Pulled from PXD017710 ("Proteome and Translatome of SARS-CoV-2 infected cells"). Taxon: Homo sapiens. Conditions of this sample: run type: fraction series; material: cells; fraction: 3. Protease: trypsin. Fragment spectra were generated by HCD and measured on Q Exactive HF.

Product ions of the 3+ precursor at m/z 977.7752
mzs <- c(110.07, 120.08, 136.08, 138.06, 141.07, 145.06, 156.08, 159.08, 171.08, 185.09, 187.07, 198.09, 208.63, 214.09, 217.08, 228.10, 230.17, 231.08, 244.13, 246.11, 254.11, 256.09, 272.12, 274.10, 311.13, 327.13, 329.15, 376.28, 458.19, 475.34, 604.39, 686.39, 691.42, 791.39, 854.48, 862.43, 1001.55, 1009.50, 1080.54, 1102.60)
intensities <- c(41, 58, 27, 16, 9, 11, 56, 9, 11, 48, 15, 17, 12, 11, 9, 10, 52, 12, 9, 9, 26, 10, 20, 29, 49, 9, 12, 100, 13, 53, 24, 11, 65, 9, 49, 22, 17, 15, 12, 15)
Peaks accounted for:
y(1) 376.28
y(2) 475.34
y(3) 604.39
y(4) 691.42
y(5) 854.48
y(6) 1001.55
y(7) 1102.60
b(2) 185.09
b(3) 272.12
b(4) 329.15
b(5) 458.19
b(3)-18 254.11
b(4)-18 311.13
a(3) 244.13
AS-18 internal 141.07
SG internal 145.06
AS internal 159.08
GE internal 187.07
ES internal 217.08
SGT-18 internal 228.10
SGT internal 246.11
SGE-18 internal 256.09
SGE internal 274.10
immonium F 120.08
immonium Y 136.08
cleaved tag 230.17
Suggested sequence: [Acetyl]-AASGESGTSGGGGSTEEAFM[Oxidation]TFYSEVK[TMT6plex]
Estimated confidence: probable
Could also be: none
Theoretical neutral mass: 2930.2967 Da
Explained intensity: 75%
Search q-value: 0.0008
Taxon: Homo sapiens
Neutral mass: 2930.304 Da
Order not shown by the fragments: A1-A2, S6-M20